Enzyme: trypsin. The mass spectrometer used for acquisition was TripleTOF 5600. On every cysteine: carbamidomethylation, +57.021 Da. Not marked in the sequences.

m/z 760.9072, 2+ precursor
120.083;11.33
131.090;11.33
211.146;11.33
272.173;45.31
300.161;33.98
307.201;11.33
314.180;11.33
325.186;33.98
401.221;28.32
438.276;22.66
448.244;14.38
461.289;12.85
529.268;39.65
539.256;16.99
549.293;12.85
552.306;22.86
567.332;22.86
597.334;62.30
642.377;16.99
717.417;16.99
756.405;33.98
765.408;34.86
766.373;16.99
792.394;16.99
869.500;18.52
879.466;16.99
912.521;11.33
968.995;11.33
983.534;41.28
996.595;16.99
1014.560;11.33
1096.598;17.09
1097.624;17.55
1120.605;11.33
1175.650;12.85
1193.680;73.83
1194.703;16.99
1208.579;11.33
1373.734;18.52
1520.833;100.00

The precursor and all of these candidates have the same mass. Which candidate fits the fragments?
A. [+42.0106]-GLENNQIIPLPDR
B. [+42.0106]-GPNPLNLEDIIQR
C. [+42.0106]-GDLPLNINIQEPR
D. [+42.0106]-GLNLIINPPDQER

C. The number of matched b and y ions is 1 for A, 0 for B, 12 for C and 0 for D.

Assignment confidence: confident, 99%
Peaks accounted for: internal LP 211.146; y2 272.173; a3 300.161; internal PLN 325.186; y3 401.221; internal LPLN 438.276; y4 529.268; y10++ 597.334; y6 756.405; b7 765.408; y7 869.500; b8 879.466; y8 983.534; y9 1096.598; b10 1120.605; y10-H2O 1175.650; y10 1193.680